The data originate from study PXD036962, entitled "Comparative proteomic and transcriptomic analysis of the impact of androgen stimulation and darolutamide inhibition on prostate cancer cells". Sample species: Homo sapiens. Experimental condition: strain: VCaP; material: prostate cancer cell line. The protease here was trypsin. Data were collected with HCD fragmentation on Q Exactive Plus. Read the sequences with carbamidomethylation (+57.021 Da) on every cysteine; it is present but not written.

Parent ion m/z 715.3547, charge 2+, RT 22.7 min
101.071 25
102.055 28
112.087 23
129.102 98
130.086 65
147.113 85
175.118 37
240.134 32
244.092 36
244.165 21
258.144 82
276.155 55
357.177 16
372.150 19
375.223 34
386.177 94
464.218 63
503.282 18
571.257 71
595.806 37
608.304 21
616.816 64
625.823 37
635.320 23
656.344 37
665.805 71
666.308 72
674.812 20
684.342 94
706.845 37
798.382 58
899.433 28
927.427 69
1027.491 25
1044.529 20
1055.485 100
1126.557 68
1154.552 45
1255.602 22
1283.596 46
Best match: RGGDGQINEQVEK
Match probability: 99%
Close rivals: n/a
Mods: none
Theoretical neutral mass: 1428.6957 Da
Backbone bonds with an ion: 8 of 12
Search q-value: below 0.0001
Protein: Peroxisomal membrane protein PEX14 (PEX14, O75381)
Position in protein: 351-363
Species: Homo sapiens
Observed mass: 1428.695 Da
Order not shown by the fragments: R1-D4, G5-Q6
Annotation:
y1 147.113
y2 276.155
y3 375.223
y4 503.282
y9 1044.529
b4 386.177
b6 571.257
b7 684.342
b8 798.382
b9 927.427
b9 2+ 464.218
b10 1055.485
b11 1154.552
b12 1283.596
y1-H2O 129.102
y1-NH3 130.086
y2-H2O 258.144
a7 656.344
a9 899.433
a10 1027.491
a11 1126.557
a12 1255.602
precursor-NH3 2+ 706.845
int. NE 244.092
int. INE 357.177
int. NEQ 372.150
Q immonium 101.071
E immonium 102.055
R-NH3 immonium 112.087